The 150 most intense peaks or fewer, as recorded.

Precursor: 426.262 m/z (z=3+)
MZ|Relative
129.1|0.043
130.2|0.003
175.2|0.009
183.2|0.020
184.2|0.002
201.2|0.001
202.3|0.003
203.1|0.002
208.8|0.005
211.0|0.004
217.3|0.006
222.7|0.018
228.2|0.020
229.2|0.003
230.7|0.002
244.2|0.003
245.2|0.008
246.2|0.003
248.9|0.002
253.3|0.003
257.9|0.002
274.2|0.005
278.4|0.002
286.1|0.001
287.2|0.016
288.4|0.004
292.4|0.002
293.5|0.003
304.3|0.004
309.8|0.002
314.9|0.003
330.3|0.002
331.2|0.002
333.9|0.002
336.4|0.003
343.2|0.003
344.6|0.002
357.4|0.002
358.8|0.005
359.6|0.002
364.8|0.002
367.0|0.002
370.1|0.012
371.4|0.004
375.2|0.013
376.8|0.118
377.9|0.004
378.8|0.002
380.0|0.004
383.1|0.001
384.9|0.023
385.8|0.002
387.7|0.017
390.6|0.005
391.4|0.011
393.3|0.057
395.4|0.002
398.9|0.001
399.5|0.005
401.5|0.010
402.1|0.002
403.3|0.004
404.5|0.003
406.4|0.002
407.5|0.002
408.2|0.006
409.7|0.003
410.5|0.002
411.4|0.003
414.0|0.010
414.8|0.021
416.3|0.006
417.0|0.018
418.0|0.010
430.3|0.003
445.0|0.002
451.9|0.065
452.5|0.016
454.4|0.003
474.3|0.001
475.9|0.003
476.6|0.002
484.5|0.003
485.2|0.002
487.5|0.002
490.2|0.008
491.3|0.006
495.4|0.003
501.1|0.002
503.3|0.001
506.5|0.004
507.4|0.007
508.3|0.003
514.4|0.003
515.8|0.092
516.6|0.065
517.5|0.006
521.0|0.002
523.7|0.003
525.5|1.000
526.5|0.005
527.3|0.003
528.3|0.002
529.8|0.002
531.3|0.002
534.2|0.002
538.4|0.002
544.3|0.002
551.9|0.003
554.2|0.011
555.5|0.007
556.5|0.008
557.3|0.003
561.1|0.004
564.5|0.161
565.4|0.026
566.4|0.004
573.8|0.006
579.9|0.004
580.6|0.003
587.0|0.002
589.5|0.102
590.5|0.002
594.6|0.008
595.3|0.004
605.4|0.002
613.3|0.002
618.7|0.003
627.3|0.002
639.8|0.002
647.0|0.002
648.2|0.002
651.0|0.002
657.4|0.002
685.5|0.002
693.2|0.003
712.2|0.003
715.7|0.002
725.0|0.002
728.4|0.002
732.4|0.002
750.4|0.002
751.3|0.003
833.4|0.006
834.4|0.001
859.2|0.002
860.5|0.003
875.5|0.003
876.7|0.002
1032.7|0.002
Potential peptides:
1. VKFTVEELRR | 0.99
Modifications: none; Calculated monoisotopic mass: 1275.7299 Da; Matched intensity: 52%; Bonds covered: 3 of 9
Assignments:
451.9 y7^2
525.5 y8^2
589.5 y9^2
393.3 y9^3

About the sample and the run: The sample is from Oryza sativa. Experimental condition: material: undifferentiated cultured cells; extract: tryptic digest; fraction: SCX fraction 5. Proteins were proteolysed with trypsin. Mass spectrometer used: LTQ Orbitrap. Fragment m/z values are accurate only to about 0.5.